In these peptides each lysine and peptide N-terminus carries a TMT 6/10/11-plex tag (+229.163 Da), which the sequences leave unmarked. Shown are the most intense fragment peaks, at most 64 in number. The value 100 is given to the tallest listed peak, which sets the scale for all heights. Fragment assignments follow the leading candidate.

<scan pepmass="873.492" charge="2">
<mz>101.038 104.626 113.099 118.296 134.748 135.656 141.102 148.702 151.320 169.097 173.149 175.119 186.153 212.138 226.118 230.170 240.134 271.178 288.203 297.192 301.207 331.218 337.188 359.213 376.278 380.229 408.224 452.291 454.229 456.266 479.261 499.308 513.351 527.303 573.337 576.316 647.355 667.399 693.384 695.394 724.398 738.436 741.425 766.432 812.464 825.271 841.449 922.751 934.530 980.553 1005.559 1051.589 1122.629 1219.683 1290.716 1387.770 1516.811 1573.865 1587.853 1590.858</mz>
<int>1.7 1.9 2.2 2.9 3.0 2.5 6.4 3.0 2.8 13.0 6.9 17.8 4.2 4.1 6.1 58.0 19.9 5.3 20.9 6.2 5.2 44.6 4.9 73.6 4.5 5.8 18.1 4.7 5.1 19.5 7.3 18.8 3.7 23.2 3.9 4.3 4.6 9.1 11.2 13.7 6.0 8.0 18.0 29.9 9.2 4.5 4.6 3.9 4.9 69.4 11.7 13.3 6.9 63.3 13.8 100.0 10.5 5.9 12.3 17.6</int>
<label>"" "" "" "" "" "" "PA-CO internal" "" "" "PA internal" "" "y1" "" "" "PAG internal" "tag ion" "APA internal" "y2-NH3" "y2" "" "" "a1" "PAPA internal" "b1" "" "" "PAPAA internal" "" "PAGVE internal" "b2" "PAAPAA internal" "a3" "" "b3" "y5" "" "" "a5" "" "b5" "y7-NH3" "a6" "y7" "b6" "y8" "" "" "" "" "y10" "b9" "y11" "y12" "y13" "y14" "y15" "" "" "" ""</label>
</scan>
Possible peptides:
- EPAPAAPAAPAGVEIR - confident, 99%
Modifications: only the fixed ones | Chemical formula: C75[13C]4H129N20[15N]O23 | Matched intensity: 83% | Bonds covered: 11 of 15 | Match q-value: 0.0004 | Taxon: Canis lupus

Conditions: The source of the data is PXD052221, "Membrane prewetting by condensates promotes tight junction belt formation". The sample is from Canis lupus familiaris. The sample: strain: MDCK-II. The digest was prepared with trypsin. Recorded on Orbitrap Fusion Lumos.